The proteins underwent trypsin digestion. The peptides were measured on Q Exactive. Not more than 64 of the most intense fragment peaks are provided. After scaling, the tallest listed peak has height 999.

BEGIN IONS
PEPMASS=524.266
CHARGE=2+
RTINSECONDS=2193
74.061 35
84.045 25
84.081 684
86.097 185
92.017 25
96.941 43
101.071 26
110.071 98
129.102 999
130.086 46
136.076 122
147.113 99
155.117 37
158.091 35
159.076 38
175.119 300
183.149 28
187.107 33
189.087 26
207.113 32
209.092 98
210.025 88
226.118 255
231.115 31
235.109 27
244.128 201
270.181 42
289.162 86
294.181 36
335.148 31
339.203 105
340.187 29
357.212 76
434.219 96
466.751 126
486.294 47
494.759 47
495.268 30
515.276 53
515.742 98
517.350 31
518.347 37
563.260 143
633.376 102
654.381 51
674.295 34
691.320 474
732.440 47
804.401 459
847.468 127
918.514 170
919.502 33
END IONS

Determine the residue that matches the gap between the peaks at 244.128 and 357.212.
Measured gap 113.084 versus residue mass 113.084: a match to leucine or isoleucine (L/I).

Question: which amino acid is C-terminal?
R (arginine).

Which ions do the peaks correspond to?
E-H2O immonium = 84.045, K-NH3 immonium = 84.081, L/I immonium = 86.097, Q immonium = 101.071, y1-NH3 = 158.091, y1 = 175.119, b2-H2O = 226.118, b2 = 244.128, y2 = 335.148, b3-H2O = 339.203, b3-NH3 = 340.187, b3 = 357.212, y3 = 434.219, y7^2 = 466.751, y4 = 563.260, y5-NH3 = 674.295, y5 = 691.320, y6 = 804.401

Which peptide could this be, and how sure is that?
DKLQEVC(cam)R
Probability correct: 0.99

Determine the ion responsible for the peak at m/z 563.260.
The ion at m/z 563.260 is y4, corresponding to the last 4 residues (EVCR), charge 1+.

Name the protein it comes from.
GH01188p (Dmel\CG5886, Q9VBL3), residues 89 to 96.

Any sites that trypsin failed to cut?
It contains 1, located after K2.

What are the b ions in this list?
b2 and b3.